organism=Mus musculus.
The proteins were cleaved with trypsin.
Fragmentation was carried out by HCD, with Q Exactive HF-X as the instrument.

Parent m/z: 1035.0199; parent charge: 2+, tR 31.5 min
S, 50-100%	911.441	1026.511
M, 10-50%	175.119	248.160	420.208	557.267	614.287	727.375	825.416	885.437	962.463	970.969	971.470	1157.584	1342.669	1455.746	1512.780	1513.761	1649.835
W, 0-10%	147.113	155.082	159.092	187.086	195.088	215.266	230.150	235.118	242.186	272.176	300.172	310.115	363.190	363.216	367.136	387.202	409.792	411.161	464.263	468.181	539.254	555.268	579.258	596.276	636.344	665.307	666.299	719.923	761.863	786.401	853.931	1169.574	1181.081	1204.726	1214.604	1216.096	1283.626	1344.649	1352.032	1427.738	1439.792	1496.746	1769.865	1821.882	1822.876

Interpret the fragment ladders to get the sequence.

The precursor at m/z 1035.0199 with charge 2+ has a neutral mass of 2068.025 Da.

y ions in order from the C-terminus, measured from water plus a proton (19.018):
y1 147.113: +128.095 = K
y2 248.160: +101.047 = T
y3 363.190: +115.030 = D
y4 420.208: +57.018 = G
y5 557.267: +137.059 = H
y6 614.287: +57.020 = G
y7 727.375: +113.088 = L/I
y 1169.574: +442.199 = a gap that this step does not resolve
y 1283.626: +114.052 = N
y 1496.746: +213.120 = perhaps G + R, or N + V (order unknown)
y 1769.865: +273.119 = perhaps S + W (order unknown)
Step from the last y ion to MH+: 299.17 = perhaps L/I + W (order unknown)

b ladder, read from the N-terminal end, beginning with a proton (1.007):
b2 300.172: +299.165 = perhaps L/I + W (order unknown)
b3 387.202: +87.030 = S
b 786.401: +399.199 = a gap that this step does not resolve
b 1157.584: +371.183 = a gap that this step does not resolve
b 1214.604: +57.020 = G
b 1342.669: +128.065 = Q
b 1455.746: +113.077 = L/I
b 1512.780: +57.034 = G
b 1649.835: +137.055 = H
b 1821.882: +172.047 = perhaps D + G (order unknown)
Delta mass, final b ion to full peptide (MH+ minus water): 229.14 = perhaps K + T (order unknown)

Between the cleavages of b 387.202 and y 1496.746, by the precursor mass: 186.09 = W
Between the cleavages of b 1157.584 and y 1169.574, by the precursor mass: 257.12 = perhaps A + W, or E + K, or E + Q (order unknown)

Result: [299.165 Da]SW[213.120 Da]N[257.12 Da]GQLGHGDTK, incomplete where a mass is shown. Any L could be I.

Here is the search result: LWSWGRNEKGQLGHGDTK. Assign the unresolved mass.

The gap of 299.165 is LW, calculated 299.163.
The gap of 213.120 is GR, calculated 213.123.
The gap of 257.12 is EK, calculated 257.138.
Its calculated mass is 2068.024 Da, and the precursor gives 2068.025.

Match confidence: very strong
Fragment matches: y1 (147.113); immonium W (159.092); GH internal (195.088); y2-H2O (230.150); y2 (248.160); a2 (272.176); b2 (300.172); HGD internal (310.115); y3 (363.190); GHGD internal (367.136); b3 (387.202); HGDT internal (411.161); y4 (420.208); y5-H2O (539.254); b4-H2O (555.268); y5 (557.267); y6-H2O (596.276); y6 (614.287); y7 (727.375); b6 (786.401); b14 2+ (825.416); b15 2+ (853.931); y16 2+ (885.437); b16 2+ (911.441); precursor-NH3 2+ (1026.511); b9 (1157.584); y11 (1169.574); b10 (1214.604); y12 (1283.626); b11 (1342.669); b12 (1455.746); y14 (1496.746); b13 (1512.780); b14 (1649.835); y16 (1769.865); b16 (1821.882); b16 isotope (1822.876)